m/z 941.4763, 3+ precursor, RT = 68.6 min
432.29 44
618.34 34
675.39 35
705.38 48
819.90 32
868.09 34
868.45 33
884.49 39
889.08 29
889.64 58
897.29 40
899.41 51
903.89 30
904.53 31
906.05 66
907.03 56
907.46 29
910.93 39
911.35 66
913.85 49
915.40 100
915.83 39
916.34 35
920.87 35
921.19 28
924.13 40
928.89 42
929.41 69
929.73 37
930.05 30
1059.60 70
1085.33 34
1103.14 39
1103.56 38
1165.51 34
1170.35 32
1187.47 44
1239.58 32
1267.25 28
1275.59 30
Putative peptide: SRDSVGSAADVSSSILDDELLSSVSAVR [low, 60%]
Measured neutral mass: 2821.407 Da
Interpreted peaks:
432.29 44 y4
618.34 34 y6
675.39 35 unassigned
705.38 48 y7
819.90 32 unassigned
868.09 34 unassigned
868.45 33 unassigned
884.49 39 unassigned
889.08 29 unassigned
889.64 58 y17²⁺
897.29 40 unassigned
899.41 51 unassigned
903.89 30 unassigned
904.53 31 unassigned
906.05 66 unassigned
907.03 56 unassigned
907.46 29 unassigned
910.93 39 unassigned
911.35 66 unassigned
913.85 49 unassigned
915.40 100 unassigned
915.83 39 unassigned
916.34 35 unassigned
920.87 35 unassigned
921.19 28 unassigned
924.13 40 unassigned
928.89 42 unassigned
929.41 69 unassigned
929.73 37 unassigned
930.05 30 unassigned
1059.60 70 b21²⁺
1085.33 34 unassigned
1103.14 39 b22²⁺
1103.56 38 unassigned
1165.51 34 unassigned
1170.35 32 unassigned
1187.47 44 unassigned
1239.58 32 b25²⁺
1267.25 28 unassigned
1275.59 30 b26²⁺

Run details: This one is from Arabidopsis thaliana. The sample was digested using trypsin. The measurements used Orbitrap Fusion as the mass spectrometer and CID for fragmentation. The fragment scans are low resolution (about ±0.5 m/z).